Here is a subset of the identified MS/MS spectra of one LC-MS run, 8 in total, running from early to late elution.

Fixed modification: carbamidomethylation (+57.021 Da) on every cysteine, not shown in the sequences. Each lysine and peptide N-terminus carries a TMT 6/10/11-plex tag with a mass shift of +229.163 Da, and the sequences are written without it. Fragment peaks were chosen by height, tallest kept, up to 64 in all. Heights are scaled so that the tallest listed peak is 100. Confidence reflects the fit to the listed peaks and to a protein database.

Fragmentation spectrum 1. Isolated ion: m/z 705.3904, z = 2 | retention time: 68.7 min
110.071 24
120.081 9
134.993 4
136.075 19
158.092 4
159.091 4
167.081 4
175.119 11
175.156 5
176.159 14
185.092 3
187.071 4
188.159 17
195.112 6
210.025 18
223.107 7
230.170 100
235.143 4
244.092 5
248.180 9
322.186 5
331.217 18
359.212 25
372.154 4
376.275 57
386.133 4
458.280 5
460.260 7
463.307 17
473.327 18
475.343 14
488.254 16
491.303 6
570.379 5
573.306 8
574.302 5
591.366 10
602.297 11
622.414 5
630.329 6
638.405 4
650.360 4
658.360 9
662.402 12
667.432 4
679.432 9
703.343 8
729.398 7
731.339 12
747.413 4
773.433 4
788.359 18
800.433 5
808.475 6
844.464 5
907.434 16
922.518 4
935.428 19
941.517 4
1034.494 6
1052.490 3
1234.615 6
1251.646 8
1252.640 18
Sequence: EENEGFVK
Certainty: 0.99
Other candidates: none close
Share of listed intensity explained: 53%
Bonds covered: 7 of 7
What each peak is:
110.071 24 unassigned
120.081 9 F immonium
134.993 4 unassigned
136.075 19 unassigned
158.092 4 unassigned
159.091 4 unassigned
167.081 4 unassigned
175.119 11 unassigned
175.156 5 unassigned
176.159 14 unassigned
185.092 3 unassigned
187.071 4 unassigned
188.159 17 unassigned
195.112 6 unassigned
210.025 18 unassigned
223.107 7 unassigned
230.170 100 intact tag
235.143 4 unassigned
244.092 5 unassigned
248.180 9 unassigned
322.186 5 unassigned
331.217 18 a1
359.212 25 b1
372.154 4 unassigned
376.275 57 y1
386.133 4 unassigned
458.280 5 unassigned
460.260 7 a2
463.307 17 unassigned
473.327 18 unassigned
475.343 14 y2
488.254 16 b2
491.303 6 unassigned
570.379 5 unassigned
573.306 8 unassigned
574.302 5 a3
591.366 10 unassigned
602.297 11 b3
622.414 5 y3
630.329 6 unassigned
638.405 4 unassigned
650.360 4 unassigned
658.360 9 unassigned
662.402 12 y4-NH3
667.432 4 unassigned
679.432 9 y4
703.343 8 a4
729.398 7 unassigned
731.339 12 b4
747.413 4 unassigned
773.433 4 unassigned
788.359 18 b5
800.433 5 unassigned
808.475 6 y5
844.464 5 unassigned
907.434 16 a6
922.518 4 y6
935.428 19 b6
941.517 4 unassigned
1034.494 6 b7
1052.490 3 unassigned
1234.615 6 unassigned
1251.646 8 unassigned
1252.640 18 unassigned
Another precursor seems to contribute: EVAEAATGEDASSPPPK/3 at m/z 705.37, with 458.28 -> b2 | 473.33 -> y2 | 570.38 -> y3 | 658.36 -> b4 | 667.43 -> y4 | 729.40 -> b5 | 800.43 -> b6

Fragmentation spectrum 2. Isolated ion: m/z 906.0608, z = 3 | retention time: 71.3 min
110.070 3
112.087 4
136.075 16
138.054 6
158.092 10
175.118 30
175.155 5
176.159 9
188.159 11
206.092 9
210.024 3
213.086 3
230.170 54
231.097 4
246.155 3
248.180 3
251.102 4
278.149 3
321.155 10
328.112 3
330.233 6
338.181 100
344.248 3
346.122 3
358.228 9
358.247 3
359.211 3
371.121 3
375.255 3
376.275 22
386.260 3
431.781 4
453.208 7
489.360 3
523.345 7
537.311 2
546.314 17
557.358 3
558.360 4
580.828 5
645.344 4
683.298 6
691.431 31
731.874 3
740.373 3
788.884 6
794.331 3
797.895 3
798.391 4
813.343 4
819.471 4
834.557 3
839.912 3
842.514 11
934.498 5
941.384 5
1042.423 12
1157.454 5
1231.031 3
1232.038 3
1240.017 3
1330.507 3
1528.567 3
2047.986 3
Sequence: QKFNDS(+79.97)EGDDTEETEDYR
Certainty: 0.99
Other candidates: none close
Share of listed intensity explained: 62%
Bonds covered: 11 of 17
What each peak is:
110.070 3 unassigned
112.087 4 R-NH3 immonium
136.075 16 Y immonium
138.054 6 unassigned
158.092 10 y1-NH3
175.118 30 y1
175.155 5 unassigned
176.159 9 unassigned
188.159 11 unassigned
206.092 9 unassigned
210.024 3 unassigned
213.086 3 int TE-H2O
230.170 54 intact tag
231.097 4 int TE
246.155 3 unassigned
248.180 3 unassigned
251.102 4 unassigned
278.149 3 unassigned
321.155 10 y2-NH3
328.112 3 int DTE-H2O
330.233 6 a1
338.181 100 y2
344.248 3 unassigned
346.122 3 int DTE
358.228 9 b1
358.247 3 b2(2+)
359.211 3 unassigned
371.121 3 unassigned
375.255 3 unassigned
376.275 22 unassigned
386.260 3 unassigned
431.781 4 b3(2+)
453.208 7 y3
489.360 3 unassigned
523.345 7 unassigned
537.311 2 b5-H2O(2+)
546.314 17 b5(2+)
557.358 3 unassigned
558.360 4 unassigned
580.828 5 b6-H3PO4(2+)
645.344 4 b7-H3PO4(2+)
683.298 6 y5
691.431 31 unassigned
731.874 3 unassigned
740.373 3 unassigned
788.884 6 b10-H3PO4(2+)
794.331 3 y6-H2O
797.895 3 unassigned
798.391 4 unassigned
813.343 4 unassigned
819.471 4 unassigned
834.557 3 a3
839.912 3 unassigned
842.514 11 unassigned
934.498 5 unassigned
941.384 5 y7
1042.423 12 y8
1157.454 5 y9
1231.031 3 unassigned
1232.038 3 unassigned
1240.017 3 unassigned
1330.507 3 unassigned
1528.567 3 unassigned
2047.986 3 unassigned

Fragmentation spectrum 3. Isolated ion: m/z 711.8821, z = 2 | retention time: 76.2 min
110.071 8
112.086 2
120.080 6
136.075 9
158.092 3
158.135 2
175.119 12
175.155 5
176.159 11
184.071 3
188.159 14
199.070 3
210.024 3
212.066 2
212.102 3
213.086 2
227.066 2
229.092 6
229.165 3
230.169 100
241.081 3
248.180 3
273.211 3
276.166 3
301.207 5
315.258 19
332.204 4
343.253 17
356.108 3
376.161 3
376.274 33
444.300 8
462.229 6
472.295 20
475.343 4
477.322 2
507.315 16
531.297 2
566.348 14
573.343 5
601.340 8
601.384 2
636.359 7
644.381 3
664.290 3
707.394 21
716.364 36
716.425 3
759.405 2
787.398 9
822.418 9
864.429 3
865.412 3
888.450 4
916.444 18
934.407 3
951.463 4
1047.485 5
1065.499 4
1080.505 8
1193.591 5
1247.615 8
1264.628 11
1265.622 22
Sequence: LEEDAEMK
Certainty: 0.99
Other candidates: none close
Share of listed intensity explained: 61%
Bonds covered: 7 of 7
What each peak is:
110.071 8 unassigned
112.086 2 unassigned
120.080 6 unassigned
136.075 9 unassigned
158.092 3 unassigned
158.135 2 unassigned
175.119 12 unassigned
175.155 5 unassigned
176.159 11 unassigned
184.071 3 unassigned
188.159 14 unassigned
199.070 3 unassigned
210.024 3 unassigned
212.066 2 unassigned
212.102 3 unassigned
213.086 2 unassigned
227.066 2 unassigned
229.092 6 unassigned
229.165 3 unassigned
230.169 100 intact tag
241.081 3 unassigned
248.180 3 unassigned
273.211 3 unassigned
276.166 3 unassigned
301.207 5 unassigned
315.258 19 a1
332.204 4 unassigned
343.253 17 b1
356.108 3 unassigned
376.161 3 unassigned
376.274 33 y1
444.300 8 a2
462.229 6 unassigned
472.295 20 b2
475.343 4 unassigned
477.322 2 unassigned
507.315 16 y2
531.297 2 unassigned
566.348 14 unassigned
573.343 5 a3
601.340 8 b3
601.384 2 unassigned
636.359 7 y3
644.381 3 unassigned
664.290 3 unassigned
707.394 21 y4
716.364 36 b4
716.425 3 unassigned
759.405 2 a5
787.398 9 b5
822.418 9 y5
864.429 3 unassigned
865.412 3 unassigned
888.450 4 a6
916.444 18 b6
934.407 3 unassigned
951.463 4 y6
1047.485 5 b7
1065.499 4 unassigned
1080.505 8 y7
1193.591 5 unassigned
1247.615 8 unassigned
1264.628 11 unassigned
1265.622 22 unassigned

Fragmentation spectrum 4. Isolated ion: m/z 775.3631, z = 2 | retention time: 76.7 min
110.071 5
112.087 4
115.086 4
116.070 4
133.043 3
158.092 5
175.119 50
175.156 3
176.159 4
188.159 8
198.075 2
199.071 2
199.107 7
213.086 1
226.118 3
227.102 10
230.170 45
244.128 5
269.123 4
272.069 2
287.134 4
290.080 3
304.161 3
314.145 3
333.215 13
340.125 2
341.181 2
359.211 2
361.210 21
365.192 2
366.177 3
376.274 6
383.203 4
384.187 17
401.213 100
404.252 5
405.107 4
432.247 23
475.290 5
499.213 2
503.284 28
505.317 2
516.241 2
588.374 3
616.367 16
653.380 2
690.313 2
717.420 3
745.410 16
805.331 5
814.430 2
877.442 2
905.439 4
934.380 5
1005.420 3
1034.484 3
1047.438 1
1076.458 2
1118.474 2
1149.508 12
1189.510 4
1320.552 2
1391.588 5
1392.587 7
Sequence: MAALECEDPER
Certainty: 0.99
Other candidates: none close
Share of listed intensity explained: 81%
Bonds covered: 10 of 10
What each peak is:
110.071 5 unassigned
112.087 4 R-NH3 immonium
115.086 4 unassigned
116.070 4 unassigned
133.043 3 C(cam) immonium
158.092 5 y1-NH3
175.119 50 y1
175.156 3 unassigned
176.159 4 unassigned
188.159 8 unassigned
198.075 2 unassigned
199.071 2 unassigned
199.107 7 int PE-CO
213.086 1 int DP
226.118 3 unassigned
227.102 10 int PE
230.170 45 intact tag
244.128 5 unassigned
269.123 4 unassigned
272.069 2 int EC-H2O
287.134 4 y2-NH3
290.080 3 int EC
304.161 3 y2
314.145 3 unassigned
333.215 13 a1
340.125 2 unassigned
341.181 2 unassigned
359.211 2 unassigned
361.210 21 b1
365.192 2 unassigned
366.177 3 unassigned
376.274 6 unassigned
383.203 4 y3-H2O
384.187 17 y3-NH3
401.213 100 y3
404.252 5 a2
405.107 4 int CED
432.247 23 b2
475.290 5 a3
499.213 2 y4-NH3
503.284 28 b3
505.317 2 unassigned
516.241 2 y4
588.374 3 a4
616.367 16 b4
653.380 2 unassigned
690.313 2 unassigned
717.420 3 a5
745.410 16 b5
805.331 5 unassigned
814.430 2 unassigned
877.442 2 a6
905.439 4 b6
934.380 5 unassigned
1005.420 3 unassigned
1034.484 3 b7
1047.438 1 y8
1076.458 2 unassigned
1118.474 2 y9
1149.508 12 b8
1189.510 4 y10
1320.552 2 unassigned
1391.588 5 unassigned
1392.587 7 unassigned

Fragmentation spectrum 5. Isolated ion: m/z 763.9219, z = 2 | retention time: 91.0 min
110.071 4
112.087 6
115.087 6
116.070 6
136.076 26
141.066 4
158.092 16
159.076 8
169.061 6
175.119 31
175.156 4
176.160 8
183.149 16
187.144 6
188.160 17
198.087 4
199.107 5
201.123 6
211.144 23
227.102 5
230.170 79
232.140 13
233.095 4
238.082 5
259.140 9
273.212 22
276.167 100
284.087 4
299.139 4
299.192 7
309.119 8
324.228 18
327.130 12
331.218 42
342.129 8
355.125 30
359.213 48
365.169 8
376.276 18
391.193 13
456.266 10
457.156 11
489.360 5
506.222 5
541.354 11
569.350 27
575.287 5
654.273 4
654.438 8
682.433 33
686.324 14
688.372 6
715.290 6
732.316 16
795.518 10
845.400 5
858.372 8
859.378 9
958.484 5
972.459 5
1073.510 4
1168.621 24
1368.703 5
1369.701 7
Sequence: EPLLLPEDDTR
Certainty: 0.90
Other candidates: none close
Share of listed intensity explained: 65%
Bonds covered: 9 of 10
What each peak is:
110.071 4 unassigned
112.087 6 R-NH3 immonium
115.087 6 unassigned
116.070 6 unassigned
136.076 26 unassigned
141.066 4 unassigned
158.092 16 y1-NH3
159.076 8 unassigned
169.061 6 unassigned
175.119 31 y1
175.156 4 unassigned
176.160 8 unassigned
183.149 16 int PL-CO
187.144 6 unassigned
188.160 17 unassigned
198.087 4 unassigned
199.107 5 int PE-CO
201.123 6 unassigned
211.144 23 int PL
227.102 5 int PE
230.170 79 intact tag
232.140 13 unassigned
233.095 4 unassigned
238.082 5 unassigned
259.140 9 y2-NH3
273.212 22 unassigned
276.167 100 y2
284.087 4 unassigned
299.139 4 unassigned
299.192 7 unassigned
309.119 8 unassigned
324.228 18 int PLL
327.130 12 unassigned
331.218 42 a1
342.129 8 int PED
355.125 30 unassigned
359.213 48 b1
365.169 8 unassigned
376.276 18 unassigned
391.193 13 y3
456.266 10 b2
457.156 11 int PEDD
489.360 5 unassigned
506.222 5 y4
541.354 11 a3
569.350 27 b3
575.287 5 unassigned
654.273 4 unassigned
654.438 8 a4
682.433 33 b4
686.324 14 unassigned
688.372 6 unassigned
715.290 6 y6-NH3
732.316 16 y6
795.518 10 b5
845.400 5 y7
858.372 8 unassigned
859.378 9 unassigned
958.484 5 y8
972.459 5 unassigned
1073.510 4 unassigned
1168.621 24 y10
1368.703 5 unassigned
1369.701 7 unassigned

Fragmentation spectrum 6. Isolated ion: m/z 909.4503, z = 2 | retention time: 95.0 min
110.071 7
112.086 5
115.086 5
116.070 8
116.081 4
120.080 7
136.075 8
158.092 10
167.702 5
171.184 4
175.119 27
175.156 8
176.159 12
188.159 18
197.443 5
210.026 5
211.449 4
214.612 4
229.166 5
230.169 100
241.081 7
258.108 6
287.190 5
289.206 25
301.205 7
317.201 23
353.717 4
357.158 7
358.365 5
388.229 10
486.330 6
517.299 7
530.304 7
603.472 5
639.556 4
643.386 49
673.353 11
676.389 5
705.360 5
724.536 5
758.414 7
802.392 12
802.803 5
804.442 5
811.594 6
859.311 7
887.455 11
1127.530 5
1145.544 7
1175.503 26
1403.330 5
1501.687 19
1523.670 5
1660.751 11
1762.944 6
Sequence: SPMQEEEDLAAGVGR
Certainty: 0.99
Other candidates: none close
Share of listed intensity explained: 63%
Bonds covered: 9 of 14
What each peak is:
110.071 7 unassigned
112.086 5 R-NH3 immonium
115.086 5 unassigned
116.070 8 unassigned
116.081 4 unassigned
120.080 7 unassigned
136.075 8 unassigned
158.092 10 y1-NH3
167.702 5 unassigned
171.184 4 unassigned
175.119 27 y1
175.156 8 unassigned
176.159 12 unassigned
188.159 18 unassigned
197.443 5 unassigned
210.026 5 unassigned
211.449 4 unassigned
214.612 4 unassigned
229.166 5 unassigned
230.169 100 intact tag
241.081 7 unassigned
258.108 6 int QE
287.190 5 unassigned
289.206 25 a1
301.205 7 unassigned
317.201 23 b1
353.717 4 unassigned
357.158 7 int PMQ
358.365 5 unassigned
388.229 10 y4
486.330 6 unassigned
517.299 7 a3
530.304 7 y6
603.472 5 unassigned
639.556 4 unassigned
643.386 49 y7
673.353 11 b4
676.389 5 unassigned
705.360 5 unassigned
724.536 5 unassigned
758.414 7 y8
802.392 12 b5
802.803 5 unassigned
804.442 5 unassigned
811.594 6 unassigned
859.311 7 unassigned
887.455 11 y9
1127.530 5 y11-H2O
1145.544 7 y11
1175.503 26 b8
1403.330 5 unassigned
1501.687 19 y14
1523.670 5 unassigned
1660.751 11 unassigned
1762.944 6 unassigned

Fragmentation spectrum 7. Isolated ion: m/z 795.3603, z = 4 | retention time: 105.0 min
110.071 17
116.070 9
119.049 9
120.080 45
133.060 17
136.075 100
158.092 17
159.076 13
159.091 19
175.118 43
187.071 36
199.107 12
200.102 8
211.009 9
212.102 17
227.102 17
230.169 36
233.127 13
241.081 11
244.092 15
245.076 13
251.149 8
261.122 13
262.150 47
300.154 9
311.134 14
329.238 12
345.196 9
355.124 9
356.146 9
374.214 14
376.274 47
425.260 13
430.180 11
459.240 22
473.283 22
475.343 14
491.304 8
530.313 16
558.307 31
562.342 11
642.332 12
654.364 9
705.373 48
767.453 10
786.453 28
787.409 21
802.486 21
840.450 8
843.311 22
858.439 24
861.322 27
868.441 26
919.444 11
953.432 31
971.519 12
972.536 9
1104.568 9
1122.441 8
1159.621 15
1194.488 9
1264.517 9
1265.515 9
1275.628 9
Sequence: DNVFYYGEEGGGEEDQDYDITQLHR
Certainty: 0.90
Other candidates: none close
Share of listed intensity explained: 38%
Bonds covered: 9 of 24
What each peak is:
110.071 17 H immonium
116.070 9 unassigned
119.049 9 unassigned
120.080 45 F immonium
133.060 17 unassigned
136.075 100 Y immonium
158.092 17 y1-NH3
159.076 13 unassigned
159.091 19 unassigned
175.118 43 y1
187.071 36 unassigned
199.107 12 unassigned
200.102 8 unassigned
211.009 9 unassigned
212.102 17 unassigned
227.102 17 unassigned
230.169 36 intact tag
233.127 13 unassigned
241.081 11 unassigned
244.092 15 int EGG
245.076 13 unassigned
251.149 8 unassigned
261.122 13 unassigned
262.150 47 unassigned
300.154 9 unassigned
311.134 14 unassigned
329.238 12 unassigned
345.196 9 b1
355.124 9 unassigned
356.146 9 unassigned
374.214 14 unassigned
376.274 47 unassigned
425.260 13 y3
430.180 11 unassigned
459.240 22 b2
473.283 22 unassigned
475.343 14 unassigned
491.304 8 unassigned
530.313 16 a3
558.307 31 b3
562.342 11 unassigned
642.332 12 unassigned
654.364 9 y5
705.373 48 b4
767.453 10 y6
786.453 28 unassigned
787.409 21 unassigned
802.486 21 unassigned
840.450 8 unassigned
843.311 22 unassigned
858.439 24 unassigned
861.322 27 unassigned
868.441 26 b5
919.444 11 unassigned
953.432 31 unassigned
971.519 12 unassigned
972.536 9 unassigned
1104.568 9 unassigned
1122.441 8 unassigned
1159.621 15 unassigned
1194.488 9 unassigned
1264.517 9 unassigned
1265.515 9 unassigned
1275.628 9 unassigned

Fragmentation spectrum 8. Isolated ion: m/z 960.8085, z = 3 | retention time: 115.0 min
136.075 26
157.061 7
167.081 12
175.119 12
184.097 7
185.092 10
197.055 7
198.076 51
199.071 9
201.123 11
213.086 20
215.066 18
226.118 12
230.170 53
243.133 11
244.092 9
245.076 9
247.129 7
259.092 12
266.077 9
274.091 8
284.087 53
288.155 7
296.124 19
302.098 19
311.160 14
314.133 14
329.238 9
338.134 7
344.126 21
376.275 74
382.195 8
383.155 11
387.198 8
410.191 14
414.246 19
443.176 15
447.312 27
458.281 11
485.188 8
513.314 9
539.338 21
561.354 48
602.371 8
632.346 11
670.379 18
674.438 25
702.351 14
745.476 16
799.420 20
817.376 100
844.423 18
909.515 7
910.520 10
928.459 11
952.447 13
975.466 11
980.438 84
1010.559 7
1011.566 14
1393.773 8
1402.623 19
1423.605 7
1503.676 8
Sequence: VEEDDYPSEELLEDENAINAK
Certainty: 0.99
Other candidates: none close
Share of listed intensity explained: 46%
Bonds covered: 10 of 20
What each peak is:
136.075 26 Y immonium
157.061 7 unassigned
167.081 12 unassigned
175.119 12 unassigned
184.097 7 unassigned
185.092 10 unassigned
197.055 7 unassigned
198.076 51 unassigned
199.071 9 unassigned
201.123 11 unassigned
213.086 20 unassigned
215.066 18 unassigned
226.118 12 unassigned
230.170 53 intact tag
243.133 11 unassigned
244.092 9 unassigned
245.076 9 unassigned
247.129 7 unassigned
259.092 12 unassigned
266.077 9 unassigned
274.091 8 unassigned
284.087 53 unassigned
288.155 7 unassigned
296.124 19 int PSE-H2O
302.098 19 unassigned
311.160 14 unassigned
314.133 14 int PSE
329.238 9 b1
338.134 7 unassigned
344.126 21 unassigned
376.275 74 y1
382.195 8 unassigned
383.155 11 unassigned
387.198 8 unassigned
410.191 14 unassigned
414.246 19 unassigned
443.176 15 int PSEE
447.312 27 y2
458.281 11 b2
485.188 8 unassigned
513.314 9 unassigned
539.338 21 unassigned
561.354 48 y3
602.371 8 unassigned
632.346 11 unassigned
670.379 18 unassigned
674.438 25 y4
702.351 14 b4
745.476 16 y5
799.420 20 unassigned
817.376 100 b5
844.423 18 unassigned
909.515 7 unassigned
910.520 10 unassigned
928.459 11 unassigned
952.447 13 a6
975.466 11 unassigned
980.438 84 b6
1010.559 7 unassigned
1011.566 14 unassigned
1393.773 8 unassigned
1402.623 19 unassigned
1423.605 7 unassigned
1503.676 8 unassigned

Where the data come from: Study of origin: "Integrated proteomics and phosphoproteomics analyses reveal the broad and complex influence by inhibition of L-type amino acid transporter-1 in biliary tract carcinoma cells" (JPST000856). Species: Homo sapiens. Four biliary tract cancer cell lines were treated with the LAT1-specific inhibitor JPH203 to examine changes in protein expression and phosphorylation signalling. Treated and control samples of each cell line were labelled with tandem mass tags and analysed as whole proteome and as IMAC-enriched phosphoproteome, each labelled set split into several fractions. The sample: strain: KKU-213; material: biliary tract cancer cells; extract: whole proteome. Digest: trypsin. These spectra were measured on Q Exactive.